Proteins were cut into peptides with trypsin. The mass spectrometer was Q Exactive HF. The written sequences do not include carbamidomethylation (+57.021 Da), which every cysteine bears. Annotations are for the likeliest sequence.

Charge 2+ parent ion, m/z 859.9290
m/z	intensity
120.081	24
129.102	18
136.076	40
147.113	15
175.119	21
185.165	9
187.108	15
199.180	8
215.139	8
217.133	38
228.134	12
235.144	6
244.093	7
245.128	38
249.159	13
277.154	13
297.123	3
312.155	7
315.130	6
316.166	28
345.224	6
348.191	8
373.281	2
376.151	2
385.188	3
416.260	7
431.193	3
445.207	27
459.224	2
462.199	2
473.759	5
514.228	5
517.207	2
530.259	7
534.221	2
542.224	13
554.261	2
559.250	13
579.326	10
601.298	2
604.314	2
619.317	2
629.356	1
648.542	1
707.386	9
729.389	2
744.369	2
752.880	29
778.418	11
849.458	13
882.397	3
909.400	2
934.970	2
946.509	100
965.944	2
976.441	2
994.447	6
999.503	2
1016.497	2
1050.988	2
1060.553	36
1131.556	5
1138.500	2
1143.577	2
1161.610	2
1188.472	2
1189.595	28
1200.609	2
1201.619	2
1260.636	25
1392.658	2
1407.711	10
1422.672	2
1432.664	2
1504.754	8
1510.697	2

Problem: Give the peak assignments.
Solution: y1 at 175.119, y3 at 345.224, y4 at 416.260, y5 at 579.326, y6 at 707.386, y7 at 778.418, y8 at 849.458, y9 at 946.509, y9²⁺ at 473.759, y10 at 1060.553, y11 at 1189.595, y12 at 1260.636, y13 at 1407.711, y14 at 1504.754, y14²⁺ at 752.880, b3 at 312.155, b4 at 459.224, b5 at 530.259, y14-NH3²⁺ at 744.369, a2 at 187.108, int. PF-CO at 217.133, int. EN at 244.093, int. PF at 245.128, int. AEN at 315.130, int. PFA at 316.166, int. PFAE at 445.207, int. FAEN at 462.199, int. PFAEN at 559.250, imm. F at 120.081, imm. Y at 136.076

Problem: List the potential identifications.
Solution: DVPFAENPAAQYAAVR
Probability: 99%
Also possible: none

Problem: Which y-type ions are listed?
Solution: y1, y3, y4, y5, y6, y7, y8, y9, y10, y11, y12, y13 and y14.

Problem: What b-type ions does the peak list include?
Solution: b3, b4 and b5.